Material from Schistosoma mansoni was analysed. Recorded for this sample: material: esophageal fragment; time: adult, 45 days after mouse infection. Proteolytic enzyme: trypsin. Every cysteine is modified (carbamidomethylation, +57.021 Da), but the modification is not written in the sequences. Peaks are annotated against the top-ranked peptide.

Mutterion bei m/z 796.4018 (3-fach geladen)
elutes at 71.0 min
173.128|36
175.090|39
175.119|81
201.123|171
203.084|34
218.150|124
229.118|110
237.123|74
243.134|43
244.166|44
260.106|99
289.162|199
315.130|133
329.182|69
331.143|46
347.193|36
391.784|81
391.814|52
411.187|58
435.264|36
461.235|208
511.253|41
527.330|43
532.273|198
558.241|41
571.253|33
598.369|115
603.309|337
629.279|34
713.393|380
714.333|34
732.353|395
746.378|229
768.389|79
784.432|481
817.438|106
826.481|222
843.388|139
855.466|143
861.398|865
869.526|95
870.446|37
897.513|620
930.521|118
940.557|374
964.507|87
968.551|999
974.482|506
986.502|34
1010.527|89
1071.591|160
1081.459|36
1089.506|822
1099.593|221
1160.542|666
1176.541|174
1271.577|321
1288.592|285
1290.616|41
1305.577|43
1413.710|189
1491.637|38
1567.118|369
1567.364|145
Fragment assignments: {"218.150": "y2", "347.193": "y3", "461.235": "y4", "532.273": "y5", "603.309": "y6", "732.353": "y7", "861.398": "y8", "974.482": "y9", "1089.506": "y10", "1160.542": "y11", "1288.592": "y12", "527.330": "b4", "598.369": "b5", "713.393": "b6", "826.481": "b7", "897.513": "b8", "968.551": "b9", "1099.593": "b10", "1413.710": "b13", "201.123": "y2-NH3", "329.182": "y3-H2O", "843.388": "y8-H2O", "1271.577": "y12-NH3", "869.526": "a8", "940.557": "a9", "1071.591": "a10", "175.090": "AM-CO internal", "203.084": "AM internal", "229.118": "DL internal", "243.134": "LE internal", "260.106": "MQ internal", "315.130": "QAD internal", "331.143": "AMQ internal"}
Sequence: RKLEADLAAMQADLEEAANEAK 0.99
Mods: none
Formula: C99H167N29O37S
Matched intensity: 75%
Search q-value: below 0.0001